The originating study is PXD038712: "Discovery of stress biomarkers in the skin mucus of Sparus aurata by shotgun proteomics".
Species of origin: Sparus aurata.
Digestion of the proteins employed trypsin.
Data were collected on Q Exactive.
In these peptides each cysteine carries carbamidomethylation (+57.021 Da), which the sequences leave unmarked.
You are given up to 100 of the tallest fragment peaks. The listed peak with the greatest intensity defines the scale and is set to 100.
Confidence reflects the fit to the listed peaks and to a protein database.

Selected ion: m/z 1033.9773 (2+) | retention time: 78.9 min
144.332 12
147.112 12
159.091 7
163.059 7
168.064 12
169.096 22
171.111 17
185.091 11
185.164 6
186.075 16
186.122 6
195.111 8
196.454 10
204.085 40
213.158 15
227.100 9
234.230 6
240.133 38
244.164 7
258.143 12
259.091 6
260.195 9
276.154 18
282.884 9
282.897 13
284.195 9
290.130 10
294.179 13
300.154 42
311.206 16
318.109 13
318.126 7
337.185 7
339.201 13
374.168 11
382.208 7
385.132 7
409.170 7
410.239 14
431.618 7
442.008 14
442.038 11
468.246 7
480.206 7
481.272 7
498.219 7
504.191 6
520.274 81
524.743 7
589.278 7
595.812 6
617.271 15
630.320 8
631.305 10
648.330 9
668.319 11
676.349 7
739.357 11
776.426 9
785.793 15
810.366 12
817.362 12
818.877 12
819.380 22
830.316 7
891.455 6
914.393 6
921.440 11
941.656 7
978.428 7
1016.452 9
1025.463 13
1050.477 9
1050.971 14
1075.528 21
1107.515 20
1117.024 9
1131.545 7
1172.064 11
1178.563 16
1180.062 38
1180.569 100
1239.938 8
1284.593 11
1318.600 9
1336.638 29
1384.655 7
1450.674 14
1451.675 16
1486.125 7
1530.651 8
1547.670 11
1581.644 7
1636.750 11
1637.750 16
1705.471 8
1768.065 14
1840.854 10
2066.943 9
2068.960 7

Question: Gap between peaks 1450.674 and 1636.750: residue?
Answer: The difference is 186.076, which corresponds to tryptophan (W), residue mass 186.079.

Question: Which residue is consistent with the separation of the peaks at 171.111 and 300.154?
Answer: A difference of 129.043 is observed; it matches glutamate (E), residue mass 129.043.

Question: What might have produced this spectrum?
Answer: LGEMWNGTASEDKQPFEK (99%)

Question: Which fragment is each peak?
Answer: 147.112 is y1, 276.154 is y2, 520.274 is y4, 648.330 is y5, 776.426 is y6, 891.455 is y7, 1107.515 is y9, 1178.563 is y10, 1336.638 is y12, 1450.674 is y13, 1636.750 is y14, 818.877 is y14^2, 171.111 is b2, 300.154 is b3, 617.271 is b5, 1547.670 is b14, 258.143 is y2-18, 630.320 is y5-18, 631.305 is y5-17, 810.366 is y14-17^2, 1530.651 is b14-17, 589.278 is a5, 1025.463 is parent-17^2, 2066.943 is parent, 318.109 is int(GEM), 374.168 is int(PFE), 504.191 is int(GEMW), 159.091 is immonium W, 819.380 is y14^2+i, 1451.675 is y13+i, 1637.750 is y14+i

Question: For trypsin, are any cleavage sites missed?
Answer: 1, located after K13.

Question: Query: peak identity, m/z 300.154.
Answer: That peak, m/z 300.154, is b3: the first 3 residues (LGE), charge 1+.

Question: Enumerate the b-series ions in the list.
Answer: b2, b3, b5 and b14.